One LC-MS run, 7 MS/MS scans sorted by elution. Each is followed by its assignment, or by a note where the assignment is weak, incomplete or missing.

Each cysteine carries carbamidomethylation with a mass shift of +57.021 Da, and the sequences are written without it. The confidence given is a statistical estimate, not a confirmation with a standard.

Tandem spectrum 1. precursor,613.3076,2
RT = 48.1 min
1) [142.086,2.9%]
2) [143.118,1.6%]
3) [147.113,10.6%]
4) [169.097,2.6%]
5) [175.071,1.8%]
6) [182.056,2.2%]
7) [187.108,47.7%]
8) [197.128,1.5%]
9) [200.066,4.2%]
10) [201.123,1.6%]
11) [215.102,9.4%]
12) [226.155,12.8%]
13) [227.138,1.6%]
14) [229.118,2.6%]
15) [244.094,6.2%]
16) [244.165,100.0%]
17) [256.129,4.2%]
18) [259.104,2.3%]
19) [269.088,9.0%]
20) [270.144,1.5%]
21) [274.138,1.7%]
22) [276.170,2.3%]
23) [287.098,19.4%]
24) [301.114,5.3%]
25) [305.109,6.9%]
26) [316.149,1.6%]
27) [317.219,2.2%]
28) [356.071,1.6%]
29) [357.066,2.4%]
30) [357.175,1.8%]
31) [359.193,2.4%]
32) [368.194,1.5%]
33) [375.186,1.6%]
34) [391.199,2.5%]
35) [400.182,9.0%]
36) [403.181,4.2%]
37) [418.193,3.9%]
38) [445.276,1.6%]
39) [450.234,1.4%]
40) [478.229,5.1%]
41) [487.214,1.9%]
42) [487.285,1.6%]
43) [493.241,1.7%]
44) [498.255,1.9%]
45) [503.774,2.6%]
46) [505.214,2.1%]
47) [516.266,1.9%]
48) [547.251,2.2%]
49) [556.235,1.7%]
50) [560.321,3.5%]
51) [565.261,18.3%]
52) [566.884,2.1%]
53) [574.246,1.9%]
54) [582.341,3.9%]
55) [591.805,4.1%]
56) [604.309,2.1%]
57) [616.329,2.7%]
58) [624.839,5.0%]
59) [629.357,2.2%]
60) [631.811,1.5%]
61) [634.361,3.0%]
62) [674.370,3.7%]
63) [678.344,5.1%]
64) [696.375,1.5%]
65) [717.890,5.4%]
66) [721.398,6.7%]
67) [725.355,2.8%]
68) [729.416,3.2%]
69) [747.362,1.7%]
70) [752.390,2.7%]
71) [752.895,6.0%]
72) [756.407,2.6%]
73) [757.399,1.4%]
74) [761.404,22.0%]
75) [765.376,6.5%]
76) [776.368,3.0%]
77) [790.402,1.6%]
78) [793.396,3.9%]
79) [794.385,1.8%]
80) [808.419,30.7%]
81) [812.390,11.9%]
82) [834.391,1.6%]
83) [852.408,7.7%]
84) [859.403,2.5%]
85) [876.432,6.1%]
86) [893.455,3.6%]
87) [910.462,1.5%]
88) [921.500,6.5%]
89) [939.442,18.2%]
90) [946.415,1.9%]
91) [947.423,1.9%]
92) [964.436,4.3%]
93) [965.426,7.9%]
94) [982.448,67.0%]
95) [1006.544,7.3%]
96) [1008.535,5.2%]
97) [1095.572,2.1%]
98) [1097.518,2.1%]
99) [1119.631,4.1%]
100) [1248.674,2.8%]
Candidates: {"(carb)-SSSISSFKDPK": "99%"}
Modifications: carbamylation on the N-terminus
Molecular formula: C52H84N14O20
Share of listed intensity explained: 49%
Cleavages seen: 9 of 10
Annotation:
* 244.165 = y2
* 982.448 = b9
* 808.419 = y7
* 287.098 = b3-H2O
* 226.155 = y2-H2O
* 147.113 = y1
* 400.182 = b4-H2O
* 965.426 = b9-NH3
* 305.109 = b3
* 921.500 = y8
* 1008.535 = y9
* 478.229 = int SFKD
* 964.436 = b9-H2O
* 200.066 = b2-H2O
* 418.193 = b4
* 634.361 = y5
* 391.199 = int FKD
* 359.193 = y3
* 276.170 = int FK
* 1095.572 = y10
* 574.246 = b6-H2O
* 487.214 = b5-H2O
* 175.071 = int SS
* 201.123 = int SI
* 227.138 = y2-NH3
* 375.186 = int SSIS
* 487.285 = y4
* 790.402 = y7-H2O
* 450.234 = int SSFK

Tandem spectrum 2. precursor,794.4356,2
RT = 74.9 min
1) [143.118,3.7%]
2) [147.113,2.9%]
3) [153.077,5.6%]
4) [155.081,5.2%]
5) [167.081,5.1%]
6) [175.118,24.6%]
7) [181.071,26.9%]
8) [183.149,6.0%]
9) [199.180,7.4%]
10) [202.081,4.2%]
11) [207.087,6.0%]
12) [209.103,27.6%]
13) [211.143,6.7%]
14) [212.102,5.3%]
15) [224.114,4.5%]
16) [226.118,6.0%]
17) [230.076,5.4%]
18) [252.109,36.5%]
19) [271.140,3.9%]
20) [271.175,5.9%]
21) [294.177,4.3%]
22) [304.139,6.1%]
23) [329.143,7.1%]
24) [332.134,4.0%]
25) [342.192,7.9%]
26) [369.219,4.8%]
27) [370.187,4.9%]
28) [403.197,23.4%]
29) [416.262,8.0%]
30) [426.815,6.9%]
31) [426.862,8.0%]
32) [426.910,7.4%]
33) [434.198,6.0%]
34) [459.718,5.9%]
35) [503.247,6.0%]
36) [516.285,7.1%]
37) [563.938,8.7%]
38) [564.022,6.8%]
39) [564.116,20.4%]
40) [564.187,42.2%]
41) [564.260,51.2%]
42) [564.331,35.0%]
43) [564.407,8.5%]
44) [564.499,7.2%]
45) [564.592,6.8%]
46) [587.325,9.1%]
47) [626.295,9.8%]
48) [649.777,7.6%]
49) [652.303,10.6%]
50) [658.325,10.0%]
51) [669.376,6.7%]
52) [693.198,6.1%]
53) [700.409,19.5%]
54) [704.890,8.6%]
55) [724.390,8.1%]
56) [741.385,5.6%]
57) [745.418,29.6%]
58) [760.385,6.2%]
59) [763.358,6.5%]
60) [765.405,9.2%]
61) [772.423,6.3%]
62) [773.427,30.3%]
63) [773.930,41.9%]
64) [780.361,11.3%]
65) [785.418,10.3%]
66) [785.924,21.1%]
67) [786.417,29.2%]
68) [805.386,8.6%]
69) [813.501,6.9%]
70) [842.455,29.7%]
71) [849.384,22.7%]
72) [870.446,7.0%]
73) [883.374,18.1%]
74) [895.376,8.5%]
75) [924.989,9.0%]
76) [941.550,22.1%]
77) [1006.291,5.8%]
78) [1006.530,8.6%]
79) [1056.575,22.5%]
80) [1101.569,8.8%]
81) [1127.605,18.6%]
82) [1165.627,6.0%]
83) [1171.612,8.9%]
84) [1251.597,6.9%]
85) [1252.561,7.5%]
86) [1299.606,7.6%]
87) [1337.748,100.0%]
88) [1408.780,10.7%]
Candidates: {"(ac)-HAPLADQILAGNAVR": "99%"}
Modifications: acetylation on the N-terminus
Molecular formula: C69H114N22O21
Share of listed intensity explained: 26%
Cleavages seen: 10 of 14
Annotation:
* 1337.748 = y13
* 175.118 = y1
* 1056.575 = y10
* 941.550 = y9
* 785.924 = prec-NH3++
* 700.409 = y7
* 1127.605 = y11
* 1408.780 = y14
* 785.418 = prec-H2O++
* 587.325 = y6
* 704.890 = y14++
* 342.192 = y7-NH3++
* 516.285 = y5
* 870.446 = b8-H2O
* 813.501 = y8
* 669.376 = y13++

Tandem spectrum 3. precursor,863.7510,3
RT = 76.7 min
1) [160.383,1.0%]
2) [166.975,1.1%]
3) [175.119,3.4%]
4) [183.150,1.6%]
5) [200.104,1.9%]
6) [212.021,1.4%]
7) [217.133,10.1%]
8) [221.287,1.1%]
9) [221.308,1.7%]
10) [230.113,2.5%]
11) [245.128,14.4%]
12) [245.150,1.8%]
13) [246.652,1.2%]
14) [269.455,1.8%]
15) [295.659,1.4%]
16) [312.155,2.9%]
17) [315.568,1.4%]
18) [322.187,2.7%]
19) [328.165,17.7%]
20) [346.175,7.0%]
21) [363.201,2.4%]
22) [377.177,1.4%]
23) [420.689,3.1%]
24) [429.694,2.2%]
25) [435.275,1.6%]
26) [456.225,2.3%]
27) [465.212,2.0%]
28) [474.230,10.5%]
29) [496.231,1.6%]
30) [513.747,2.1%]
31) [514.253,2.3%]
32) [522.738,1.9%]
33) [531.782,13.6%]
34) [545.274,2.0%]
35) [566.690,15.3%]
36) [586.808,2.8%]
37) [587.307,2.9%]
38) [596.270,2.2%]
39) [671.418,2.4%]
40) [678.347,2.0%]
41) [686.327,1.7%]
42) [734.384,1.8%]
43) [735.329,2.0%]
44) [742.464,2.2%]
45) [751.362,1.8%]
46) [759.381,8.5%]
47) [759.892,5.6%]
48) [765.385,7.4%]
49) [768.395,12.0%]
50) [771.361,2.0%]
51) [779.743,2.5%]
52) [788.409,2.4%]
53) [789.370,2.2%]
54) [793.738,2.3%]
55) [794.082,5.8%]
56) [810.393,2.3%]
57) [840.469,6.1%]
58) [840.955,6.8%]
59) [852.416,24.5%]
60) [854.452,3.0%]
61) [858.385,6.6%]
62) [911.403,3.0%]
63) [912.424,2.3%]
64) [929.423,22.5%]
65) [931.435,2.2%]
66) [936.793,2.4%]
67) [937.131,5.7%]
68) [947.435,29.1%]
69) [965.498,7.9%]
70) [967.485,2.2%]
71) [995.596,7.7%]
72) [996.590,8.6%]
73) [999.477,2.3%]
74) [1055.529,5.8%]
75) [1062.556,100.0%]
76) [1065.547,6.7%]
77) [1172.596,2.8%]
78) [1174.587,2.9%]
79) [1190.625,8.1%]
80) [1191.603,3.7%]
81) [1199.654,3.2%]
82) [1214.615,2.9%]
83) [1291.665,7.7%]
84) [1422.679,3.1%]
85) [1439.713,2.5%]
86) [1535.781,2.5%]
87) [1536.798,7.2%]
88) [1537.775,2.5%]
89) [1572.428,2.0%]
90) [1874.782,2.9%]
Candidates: {"(carb)-M(ox)SEITTSSSAPFTQPLSSNEIFR": "90%"}
Modifications: carbamylation on the N-terminus and oxidation on M1
Molecular formula: C110H173N29O41S
Share of listed intensity explained: 53%
Cleavages seen: 11 of 22
Annotation:
* 1062.556 = y9
* 852.416 = y7
* 328.165 = int PFT-H2O
* 245.128 = int PF
* 531.782 = y9++
* 768.395 = y13++
* 474.230 = int PFTQ
* 217.133 = int PF-CO
* 759.381 = y13-H2O++
* 1190.625 = y10
* 965.498 = y8
* 1291.665 = y11
* 765.385 = y6
* 346.175 = int PFT
* 759.892 = y13-NH3++
* 175.119 = y1
* 587.307 = y10-NH3++
* 1172.596 = y10-H2O
* 586.808 = y10-H2O++
* 322.187 = y2
* 1535.781 = y13
* 230.113 = int TQ
* 678.347 = y5
* 435.275 = y3

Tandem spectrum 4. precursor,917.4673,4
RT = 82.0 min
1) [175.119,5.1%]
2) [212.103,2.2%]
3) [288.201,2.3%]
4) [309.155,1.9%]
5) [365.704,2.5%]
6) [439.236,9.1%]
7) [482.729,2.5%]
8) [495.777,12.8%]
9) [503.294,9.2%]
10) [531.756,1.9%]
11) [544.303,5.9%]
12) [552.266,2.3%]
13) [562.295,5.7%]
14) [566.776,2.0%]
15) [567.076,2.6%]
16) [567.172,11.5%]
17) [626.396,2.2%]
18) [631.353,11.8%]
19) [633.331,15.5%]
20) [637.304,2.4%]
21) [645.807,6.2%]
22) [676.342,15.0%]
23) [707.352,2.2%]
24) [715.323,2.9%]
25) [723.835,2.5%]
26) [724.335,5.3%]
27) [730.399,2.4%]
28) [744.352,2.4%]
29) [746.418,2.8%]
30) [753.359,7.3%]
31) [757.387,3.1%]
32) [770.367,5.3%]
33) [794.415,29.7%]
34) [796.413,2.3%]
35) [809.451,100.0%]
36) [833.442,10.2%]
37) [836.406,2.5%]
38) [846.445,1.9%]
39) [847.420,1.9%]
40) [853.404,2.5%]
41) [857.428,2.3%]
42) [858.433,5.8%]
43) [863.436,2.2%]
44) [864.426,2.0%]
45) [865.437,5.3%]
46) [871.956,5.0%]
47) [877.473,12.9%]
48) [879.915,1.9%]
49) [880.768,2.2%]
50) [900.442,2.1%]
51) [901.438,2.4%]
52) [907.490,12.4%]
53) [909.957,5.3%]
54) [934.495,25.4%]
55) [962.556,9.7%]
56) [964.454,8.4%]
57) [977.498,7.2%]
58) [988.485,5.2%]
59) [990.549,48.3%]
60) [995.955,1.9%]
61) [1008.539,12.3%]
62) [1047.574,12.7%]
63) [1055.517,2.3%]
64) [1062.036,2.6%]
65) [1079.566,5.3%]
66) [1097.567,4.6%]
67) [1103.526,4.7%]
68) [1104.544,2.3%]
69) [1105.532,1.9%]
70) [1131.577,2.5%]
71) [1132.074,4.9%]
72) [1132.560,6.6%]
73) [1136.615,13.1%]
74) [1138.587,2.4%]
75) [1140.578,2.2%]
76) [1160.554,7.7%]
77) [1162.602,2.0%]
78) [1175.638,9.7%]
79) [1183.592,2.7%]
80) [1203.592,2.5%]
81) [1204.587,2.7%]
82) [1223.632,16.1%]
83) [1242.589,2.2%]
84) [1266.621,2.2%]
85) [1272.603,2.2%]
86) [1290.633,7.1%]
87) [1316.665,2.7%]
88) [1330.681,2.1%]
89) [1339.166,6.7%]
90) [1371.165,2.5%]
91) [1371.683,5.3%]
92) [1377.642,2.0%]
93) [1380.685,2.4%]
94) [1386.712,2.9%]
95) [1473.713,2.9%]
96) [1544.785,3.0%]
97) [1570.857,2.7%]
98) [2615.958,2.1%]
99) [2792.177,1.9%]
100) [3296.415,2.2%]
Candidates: {"HRPEPLFIPPPPSYNPNPAASYSGATLYQSQLR at M+1": "45%", "HRPEPLFIPPPPSYNPN(deam)PAASYSGATLYQSQLR": "45%", "none of these": "10%"}
The extra dalton could be deamidation or an isotope peak.
Annotation for the first candidate:
* 990.549 = b8
* 794.415 = y6
* 1223.632 = y11
* 1136.615 = y10
* 877.473 = b7
* 495.777 = b8++
* 907.490 = y7
* 1008.539 = y8
* 631.353 = y5
* 962.556 = a8
* 503.294 = y4
* 439.236 = b7++
* 977.498 = b17++
* 544.303 = b9++
* 1079.566 = y9
* 1371.683 = b26-NH3++
* 175.119 = y1
* 871.956 = b15++
* 1132.074 = b21-NH3++
* 1544.785 = y14
* 1473.713 = y13
* 1386.712 = y12
* 365.704 = b6++
* 1371.165 = b26-H2O++
* 1131.577 = b21-H2O++
* 730.399 = b6
* 288.201 = y2
* 863.436 = b15-NH3++
* 1140.578 = b21++
* 309.155 = int PNP

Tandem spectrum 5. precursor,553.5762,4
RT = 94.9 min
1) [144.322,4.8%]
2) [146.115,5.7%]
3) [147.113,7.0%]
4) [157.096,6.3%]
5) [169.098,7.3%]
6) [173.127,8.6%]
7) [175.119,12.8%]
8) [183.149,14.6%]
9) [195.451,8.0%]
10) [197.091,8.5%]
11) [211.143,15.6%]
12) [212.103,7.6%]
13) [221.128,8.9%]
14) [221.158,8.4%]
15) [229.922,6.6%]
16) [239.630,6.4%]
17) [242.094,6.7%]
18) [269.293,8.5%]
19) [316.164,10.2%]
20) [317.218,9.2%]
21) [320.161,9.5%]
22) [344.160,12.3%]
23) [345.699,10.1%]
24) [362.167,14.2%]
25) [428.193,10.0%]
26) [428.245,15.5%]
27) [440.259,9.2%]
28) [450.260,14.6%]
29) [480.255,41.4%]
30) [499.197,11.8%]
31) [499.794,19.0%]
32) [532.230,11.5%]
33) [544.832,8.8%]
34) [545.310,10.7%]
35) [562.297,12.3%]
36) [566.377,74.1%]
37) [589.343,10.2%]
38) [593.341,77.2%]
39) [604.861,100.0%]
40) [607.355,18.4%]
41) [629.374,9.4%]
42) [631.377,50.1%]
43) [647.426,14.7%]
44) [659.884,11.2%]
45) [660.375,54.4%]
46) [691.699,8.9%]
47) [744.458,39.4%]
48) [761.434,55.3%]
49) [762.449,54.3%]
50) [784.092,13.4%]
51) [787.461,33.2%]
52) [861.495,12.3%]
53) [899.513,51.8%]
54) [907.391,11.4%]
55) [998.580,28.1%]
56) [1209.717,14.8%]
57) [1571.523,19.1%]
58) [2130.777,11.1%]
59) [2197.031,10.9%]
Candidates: {"AVTHAIPALQPIVHDLFVLR at M+1": "90%"}
Modifications: none
Molecular formula: C104H168N28O25
Share of listed intensity explained: 51%
Cleavages seen: 10 of 19
Annotation:
* 604.861 = y10++
* 593.341 = b6
* 761.434 = b8
* 660.375 = y11-NH3++
* 762.449 = y6
* 899.513 = y7
* 480.255 = b5
* 998.580 = y8
* 499.794 = y8++
* 211.143 = int IP
* 647.426 = y5
* 183.149 = int IP-CO
* 450.260 = y7++
* 175.119 = y1
* 562.297 = int PIVHD
* 659.884 = y11-H2O++
* 345.699 = b7++
* 169.098 = int PA

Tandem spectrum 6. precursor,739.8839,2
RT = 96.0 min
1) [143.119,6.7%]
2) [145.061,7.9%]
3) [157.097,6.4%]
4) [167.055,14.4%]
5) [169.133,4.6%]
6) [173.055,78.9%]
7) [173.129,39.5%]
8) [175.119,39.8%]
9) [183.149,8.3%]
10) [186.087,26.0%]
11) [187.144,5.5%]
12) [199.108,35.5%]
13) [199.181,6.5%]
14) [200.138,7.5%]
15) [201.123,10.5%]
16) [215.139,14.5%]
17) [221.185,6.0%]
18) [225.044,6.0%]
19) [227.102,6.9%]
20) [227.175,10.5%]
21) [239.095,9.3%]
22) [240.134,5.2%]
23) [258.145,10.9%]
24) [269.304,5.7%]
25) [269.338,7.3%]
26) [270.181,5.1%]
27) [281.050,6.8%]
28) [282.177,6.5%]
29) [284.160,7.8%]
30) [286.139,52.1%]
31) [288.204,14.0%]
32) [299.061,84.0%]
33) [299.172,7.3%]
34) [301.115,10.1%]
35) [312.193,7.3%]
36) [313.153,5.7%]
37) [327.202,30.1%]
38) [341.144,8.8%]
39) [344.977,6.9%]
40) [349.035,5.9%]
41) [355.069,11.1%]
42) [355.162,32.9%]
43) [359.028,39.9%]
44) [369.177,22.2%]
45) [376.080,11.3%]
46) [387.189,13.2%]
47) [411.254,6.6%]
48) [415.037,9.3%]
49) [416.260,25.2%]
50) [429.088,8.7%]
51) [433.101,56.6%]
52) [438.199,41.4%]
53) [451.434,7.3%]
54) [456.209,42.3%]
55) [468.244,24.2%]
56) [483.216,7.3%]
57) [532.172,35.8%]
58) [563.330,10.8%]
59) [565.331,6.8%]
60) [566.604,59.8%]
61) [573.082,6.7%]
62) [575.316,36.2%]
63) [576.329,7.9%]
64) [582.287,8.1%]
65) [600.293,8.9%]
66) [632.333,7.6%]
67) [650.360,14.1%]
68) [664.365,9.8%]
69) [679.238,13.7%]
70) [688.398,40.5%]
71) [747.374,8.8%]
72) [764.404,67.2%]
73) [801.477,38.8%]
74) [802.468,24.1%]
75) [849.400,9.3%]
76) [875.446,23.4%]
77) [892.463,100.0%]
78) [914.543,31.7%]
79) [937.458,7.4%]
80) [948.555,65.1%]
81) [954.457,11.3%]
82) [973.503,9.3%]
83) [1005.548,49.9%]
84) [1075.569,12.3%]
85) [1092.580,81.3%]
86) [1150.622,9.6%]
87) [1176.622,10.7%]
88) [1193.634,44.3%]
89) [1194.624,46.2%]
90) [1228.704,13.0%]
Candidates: {"(carb)-EITSLQNSFQLR": "99%"}
Modifications: carbamylation on the N-terminus
Molecular formula: C63H103N19O22
Share of listed intensity explained: 35%
Cleavages seen: 11 of 11
Annotation:
* 892.463 = y7
* 1092.580 = y9
* 173.055 = b1
* 764.404 = y6
* 286.139 = b2
* 1005.548 = y8
* 1193.634 = y10
* 456.209 = b4-H2O
* 175.119 = y1
* 416.260 = y3
* 369.177 = b3-H2O
* 650.360 = y5
* 288.204 = y2
* 387.189 = b3
* 258.145 = a2
* 563.330 = y4
* 747.374 = y6-NH3
* 145.061 = a1

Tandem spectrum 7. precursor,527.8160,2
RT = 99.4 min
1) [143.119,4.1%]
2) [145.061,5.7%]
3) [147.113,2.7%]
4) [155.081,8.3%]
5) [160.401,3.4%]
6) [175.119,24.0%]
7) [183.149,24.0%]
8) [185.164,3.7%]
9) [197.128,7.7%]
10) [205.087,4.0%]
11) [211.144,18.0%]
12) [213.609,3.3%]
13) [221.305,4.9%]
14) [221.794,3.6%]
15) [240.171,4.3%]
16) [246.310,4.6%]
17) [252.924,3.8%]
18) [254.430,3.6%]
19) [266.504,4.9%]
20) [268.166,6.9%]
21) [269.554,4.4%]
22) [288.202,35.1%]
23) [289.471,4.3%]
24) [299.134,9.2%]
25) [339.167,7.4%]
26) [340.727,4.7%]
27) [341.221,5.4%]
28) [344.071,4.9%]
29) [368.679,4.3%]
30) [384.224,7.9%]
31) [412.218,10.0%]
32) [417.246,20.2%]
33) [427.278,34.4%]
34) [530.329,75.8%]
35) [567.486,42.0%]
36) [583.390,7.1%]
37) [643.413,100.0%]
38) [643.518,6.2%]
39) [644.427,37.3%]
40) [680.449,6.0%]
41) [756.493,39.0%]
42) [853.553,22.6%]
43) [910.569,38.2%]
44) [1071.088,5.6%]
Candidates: {"(carb)-TGPLLIELR": "99%"}
Modifications: carbamylation on the N-terminus
Molecular formula: C47H83N13O14
Share of listed intensity explained: 71%
Cleavages seen: 8 of 8
Annotation:
* 643.413 = y5
* 530.329 = y4
* 756.493 = y6
* 910.569 = y8
* 288.202 = y2
* 427.278 = y7++
* 183.149 = int PL-CO
* 175.119 = y1
* 853.553 = y7
* 417.246 = y3
* 211.144 = int PL
* 412.218 = b4
* 299.134 = b3
* 155.081 = int GP
* 384.224 = a4
* 268.166 = int GPL
* 145.061 = b1

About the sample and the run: The sample analysed here came from Homo sapiens. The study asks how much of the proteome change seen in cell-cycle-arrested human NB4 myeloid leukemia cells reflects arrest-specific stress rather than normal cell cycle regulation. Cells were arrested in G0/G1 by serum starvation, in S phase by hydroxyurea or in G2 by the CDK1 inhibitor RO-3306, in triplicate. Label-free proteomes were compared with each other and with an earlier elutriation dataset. The sample: strain: NB4; material: cells; medium: RPMI-1640; method: label-free nanoLC-MS/MS, Q Exactive, Top10 HCD. Digestion: trypsin. Fragmentation | HCD.